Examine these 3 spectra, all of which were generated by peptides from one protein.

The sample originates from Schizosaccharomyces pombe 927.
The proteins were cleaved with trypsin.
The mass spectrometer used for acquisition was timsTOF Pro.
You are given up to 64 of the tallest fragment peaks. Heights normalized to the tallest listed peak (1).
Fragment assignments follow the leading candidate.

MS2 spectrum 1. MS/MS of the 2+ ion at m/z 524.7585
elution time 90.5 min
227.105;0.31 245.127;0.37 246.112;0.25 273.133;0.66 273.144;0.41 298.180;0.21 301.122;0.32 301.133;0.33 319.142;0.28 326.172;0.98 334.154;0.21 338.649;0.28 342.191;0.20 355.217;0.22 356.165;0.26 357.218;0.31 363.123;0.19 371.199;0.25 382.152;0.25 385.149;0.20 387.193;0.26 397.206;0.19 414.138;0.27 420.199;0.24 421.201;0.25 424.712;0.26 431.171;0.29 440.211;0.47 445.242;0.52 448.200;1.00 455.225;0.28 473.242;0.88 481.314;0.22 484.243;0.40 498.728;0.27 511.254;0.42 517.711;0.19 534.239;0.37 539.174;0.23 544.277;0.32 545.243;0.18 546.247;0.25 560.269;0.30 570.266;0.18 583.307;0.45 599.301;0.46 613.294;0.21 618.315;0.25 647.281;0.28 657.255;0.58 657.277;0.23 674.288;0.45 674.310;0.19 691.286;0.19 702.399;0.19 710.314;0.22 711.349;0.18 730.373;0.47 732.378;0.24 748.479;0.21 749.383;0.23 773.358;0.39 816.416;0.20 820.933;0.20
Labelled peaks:
| m/z | ion |
|---|---|
| 448.20 | b(3) |
| 273.13 | a(2) |
| 730.37 | y(7)-H2O |
| 674.29 | b(5) |
| 583.31 | y(6)-H2O |
| 773.36 | b(6) |
| 301.13 | b(2) |
| 357.22 | y(4)-H2O |
| 431.17 | b(3)-NH3 |
| 420.20 | a(3) |
| 657.28 | b(5)-NH3 |
| 397.21 | int PEVA |
| 545.24 | b(4) |
Suggested sequence: NWFPEVASV
Confidence: 0.95
Not ruled out: none

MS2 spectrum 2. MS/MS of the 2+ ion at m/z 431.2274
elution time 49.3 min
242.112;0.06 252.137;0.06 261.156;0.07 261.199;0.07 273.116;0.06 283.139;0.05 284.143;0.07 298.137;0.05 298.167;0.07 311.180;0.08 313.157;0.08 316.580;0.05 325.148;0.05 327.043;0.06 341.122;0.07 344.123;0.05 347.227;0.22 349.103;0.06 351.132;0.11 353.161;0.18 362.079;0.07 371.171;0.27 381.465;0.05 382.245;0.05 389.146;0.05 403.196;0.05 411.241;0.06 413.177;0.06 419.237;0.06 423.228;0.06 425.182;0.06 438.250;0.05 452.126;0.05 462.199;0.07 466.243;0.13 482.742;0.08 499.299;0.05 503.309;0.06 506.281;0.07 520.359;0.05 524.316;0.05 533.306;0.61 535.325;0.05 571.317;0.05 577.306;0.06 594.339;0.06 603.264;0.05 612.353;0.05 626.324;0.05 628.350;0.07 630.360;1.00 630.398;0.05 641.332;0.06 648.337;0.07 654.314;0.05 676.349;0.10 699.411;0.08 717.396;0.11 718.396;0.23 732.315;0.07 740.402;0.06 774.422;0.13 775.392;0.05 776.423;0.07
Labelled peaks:
| m/z | ion |
|---|---|
| 630.36 | y(5) |
| 533.31 | y(4) |
| 371.17 | int SPW |
| 347.23 | y(3) |
| 353.16 | int SPW-H2O |
| 774.42 | y(7) |
| 717.40 | y(6) |
| 242.11 | int GSP |
| 612.35 | y(5)-H2O |
Suggested sequence: SGSPWSIK
Confidence: 0.99
Not ruled out: none

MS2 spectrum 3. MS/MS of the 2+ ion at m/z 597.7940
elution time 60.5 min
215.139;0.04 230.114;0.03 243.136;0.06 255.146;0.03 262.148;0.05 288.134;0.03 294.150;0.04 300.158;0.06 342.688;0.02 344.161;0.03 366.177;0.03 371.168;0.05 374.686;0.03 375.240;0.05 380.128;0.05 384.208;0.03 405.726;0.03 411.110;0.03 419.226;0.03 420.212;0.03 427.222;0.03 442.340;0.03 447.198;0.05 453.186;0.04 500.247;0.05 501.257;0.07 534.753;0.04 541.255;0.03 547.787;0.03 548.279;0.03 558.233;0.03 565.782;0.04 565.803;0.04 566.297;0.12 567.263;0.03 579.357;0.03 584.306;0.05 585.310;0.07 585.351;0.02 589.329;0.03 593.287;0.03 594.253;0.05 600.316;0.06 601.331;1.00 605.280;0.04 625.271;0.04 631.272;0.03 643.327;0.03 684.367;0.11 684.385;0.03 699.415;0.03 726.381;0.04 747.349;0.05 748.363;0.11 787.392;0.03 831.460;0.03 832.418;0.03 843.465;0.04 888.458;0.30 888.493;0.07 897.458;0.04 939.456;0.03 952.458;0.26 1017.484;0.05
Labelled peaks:
| m/z | ion |
|---|---|
| 601.33 | y(5) |
| 888.46 | y(8)-CH4SO |
| 952.46 | y(8) |
| 684.37 | y(6)-CH4SO |
| 748.36 | y(6) |
| 300.16 | b(3) |
| 243.14 | b(2) |
| 262.15 | y(2) |
| 584.31 | y(5)-NH3 |
| 594.25 | b(5) |
| 375.24 | y(3) |
| 215.14 | a(2) |
| 374.69 | y(6)++ |
| 366.18 | y(6)-NH3++ |
| 427.22 | int PELS |
| 541.26 | y(9)++ |
| 342.69 | y(6)-CH4SO++ |
Suggested sequence: LEGFM[Oxidation]PELSR
Confidence: 0.99
Not ruled out: none

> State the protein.
ERO1-like protein 2 (ero12, Q9Y7P1).

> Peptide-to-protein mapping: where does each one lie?
SGSPWSIK (30-37), LEGFMPELSR (125-134), NWFPEVASV (559-567).

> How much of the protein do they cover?
27/567 residues (5%).